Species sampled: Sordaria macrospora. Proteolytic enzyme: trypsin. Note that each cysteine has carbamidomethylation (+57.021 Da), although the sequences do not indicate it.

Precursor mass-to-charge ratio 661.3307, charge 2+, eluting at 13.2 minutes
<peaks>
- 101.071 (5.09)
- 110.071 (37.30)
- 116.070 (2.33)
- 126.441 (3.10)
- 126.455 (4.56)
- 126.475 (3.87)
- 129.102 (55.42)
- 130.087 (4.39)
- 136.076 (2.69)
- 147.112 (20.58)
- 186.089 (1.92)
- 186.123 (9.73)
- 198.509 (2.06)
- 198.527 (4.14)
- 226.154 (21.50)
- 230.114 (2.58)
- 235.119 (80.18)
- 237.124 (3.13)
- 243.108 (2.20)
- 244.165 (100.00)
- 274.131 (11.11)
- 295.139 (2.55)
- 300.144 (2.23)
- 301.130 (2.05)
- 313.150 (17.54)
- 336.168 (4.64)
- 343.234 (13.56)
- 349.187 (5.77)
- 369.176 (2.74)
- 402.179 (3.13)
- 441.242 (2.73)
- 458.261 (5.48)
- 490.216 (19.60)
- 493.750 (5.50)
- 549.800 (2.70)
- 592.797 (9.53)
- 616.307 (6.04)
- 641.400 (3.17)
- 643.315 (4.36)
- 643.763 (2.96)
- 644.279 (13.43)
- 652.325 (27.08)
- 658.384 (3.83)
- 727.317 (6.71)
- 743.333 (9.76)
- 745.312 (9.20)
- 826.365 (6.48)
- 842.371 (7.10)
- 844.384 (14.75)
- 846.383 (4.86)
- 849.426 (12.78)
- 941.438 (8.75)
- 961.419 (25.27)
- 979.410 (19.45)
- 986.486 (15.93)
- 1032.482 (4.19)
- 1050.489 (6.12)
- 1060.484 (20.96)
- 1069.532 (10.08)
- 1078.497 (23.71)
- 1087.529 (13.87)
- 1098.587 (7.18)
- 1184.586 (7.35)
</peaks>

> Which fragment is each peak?
147.112 -> y1; 244.165 -> y2; 343.234 -> y3; 458.261 -> y4; 849.426 -> y7; 986.486 -> y8; 493.750 -> y8(2+); 1087.529 -> y9; 1184.586 -> y10; 592.797 -> y10(2+); 235.119 -> b2; 336.168 -> b3; 979.410 -> b8; 490.216 -> b8(2+); 1078.497 -> b9; 129.102 -> y1-H2O; 130.087 -> y1-NH3; 226.154 -> y2-H2O; 441.242 -> y4-NH3; 1069.532 -> y9-H2O; 846.383 -> b7-H2O; 961.419 -> b8-H2O; 1060.484 -> b9-H2O; 652.325 -> parent-H2O(2+); 301.130 -> int HY; 402.179 -> int THY; 110.071 -> Imm-H; 136.076 -> Imm-Y

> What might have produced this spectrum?
- HPTHYIDDVPK, 0.99

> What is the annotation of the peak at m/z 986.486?
At m/z 986.486 the ion is y8, which denotes the last 8 residues (HYIDDVPK), charge 1+.

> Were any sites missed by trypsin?
There are none.